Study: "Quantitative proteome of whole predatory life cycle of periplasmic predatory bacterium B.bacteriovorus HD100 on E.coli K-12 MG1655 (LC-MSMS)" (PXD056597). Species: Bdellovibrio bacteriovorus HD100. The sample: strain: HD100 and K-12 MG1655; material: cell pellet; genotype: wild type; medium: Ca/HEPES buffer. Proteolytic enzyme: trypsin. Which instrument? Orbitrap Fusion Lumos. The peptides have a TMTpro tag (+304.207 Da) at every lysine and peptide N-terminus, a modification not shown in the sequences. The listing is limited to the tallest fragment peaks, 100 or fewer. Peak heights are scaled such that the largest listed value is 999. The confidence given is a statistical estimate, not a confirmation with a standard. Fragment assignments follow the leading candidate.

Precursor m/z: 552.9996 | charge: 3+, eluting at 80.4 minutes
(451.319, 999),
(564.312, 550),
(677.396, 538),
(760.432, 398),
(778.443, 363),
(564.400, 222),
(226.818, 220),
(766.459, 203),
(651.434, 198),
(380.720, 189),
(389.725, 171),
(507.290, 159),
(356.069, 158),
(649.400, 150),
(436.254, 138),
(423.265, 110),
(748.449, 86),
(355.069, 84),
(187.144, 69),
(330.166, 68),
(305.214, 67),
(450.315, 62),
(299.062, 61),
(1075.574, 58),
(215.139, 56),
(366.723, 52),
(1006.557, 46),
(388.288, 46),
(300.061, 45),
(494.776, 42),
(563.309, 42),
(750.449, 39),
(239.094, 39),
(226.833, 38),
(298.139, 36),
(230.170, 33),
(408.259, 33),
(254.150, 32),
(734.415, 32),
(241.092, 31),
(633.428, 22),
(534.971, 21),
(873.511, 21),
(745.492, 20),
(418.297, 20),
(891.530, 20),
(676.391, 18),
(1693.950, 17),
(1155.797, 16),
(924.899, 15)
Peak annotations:
187.144 int. LT-CO
215.139 int. LT
305.214 whole tag
330.166 int. TLD
408.259 a1
436.254 b1
451.319 y1
507.290 b2
564.312 b3
564.400 y2
633.428 y3-H2O
649.400 a4
651.434 y3
677.396 b4
748.449 y4-H2O
750.449 a5
760.432 b5-H2O
766.459 y4
778.443 b5
873.511 b6-H2O
891.530 b6
1006.557 b7
1075.574 b8-H2O
Best match: MAGLTLDSLK, near certain
Elemental formula: C61[13C]14H131N13[15N]4O21S | Precursor mass error: -0.5 ppm | Share of listed intensity explained: 73% | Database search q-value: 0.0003 | Protein match: Transketolase-like pyrimidine-binding domain-containing protein (Bd3475, Q6MHR5) | Protein's organism: Bdellovibrio bacteriovorus | Neutral mass: 1655.977 Da | Order not fixed by the main ion series: none